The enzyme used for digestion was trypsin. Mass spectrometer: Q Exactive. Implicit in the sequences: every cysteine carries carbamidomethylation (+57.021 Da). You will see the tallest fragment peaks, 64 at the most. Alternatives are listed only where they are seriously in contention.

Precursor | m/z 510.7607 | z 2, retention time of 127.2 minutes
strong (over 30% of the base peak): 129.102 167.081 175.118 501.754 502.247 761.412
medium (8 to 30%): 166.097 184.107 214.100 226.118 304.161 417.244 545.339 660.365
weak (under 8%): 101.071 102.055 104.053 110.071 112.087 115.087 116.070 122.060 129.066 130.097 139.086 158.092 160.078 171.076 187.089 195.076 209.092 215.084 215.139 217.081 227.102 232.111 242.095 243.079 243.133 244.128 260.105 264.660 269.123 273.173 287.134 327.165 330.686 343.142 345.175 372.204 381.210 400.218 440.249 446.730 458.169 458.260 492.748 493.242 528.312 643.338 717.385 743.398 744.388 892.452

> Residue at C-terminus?
Arginine, R.

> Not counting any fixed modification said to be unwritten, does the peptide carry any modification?
No, there is none to report.

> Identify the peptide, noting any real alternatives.
QMTDKLER (prob. 99%)

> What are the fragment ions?
mz,ion
175.118,y1
304.161,y2
417.244,y3
545.339,y4
273.173,y4^2
660.365,y5
330.686,y5^2
761.412,y6
381.210,y6^2
892.452,y7
446.730,y7^2
260.105,b2
158.092,y1-NH3
287.134,y2-NH3
400.218,y3-NH3
528.312,y4-NH3
264.660,y4-NH3^2
643.338,y5-NH3
743.398,y6-H2O
744.388,y6-NH3
372.204,y6-H2O^2
242.095,b2-H2O
243.079,b2-NH3
343.142,b3-H2O
458.169,b4-H2O
101.071,a1
232.111,a2
501.754,precursor-H2O^2
502.247,precursor-NH3^2
215.139,int. LE-CO
217.081,int. TD
243.133,int. LE
244.128,int. DK
327.165,int. TDK-H2O
345.175,int. TDK
458.260,int. TDKL
102.055,immonium E
104.053,immonium M
112.087,immonium R-NH3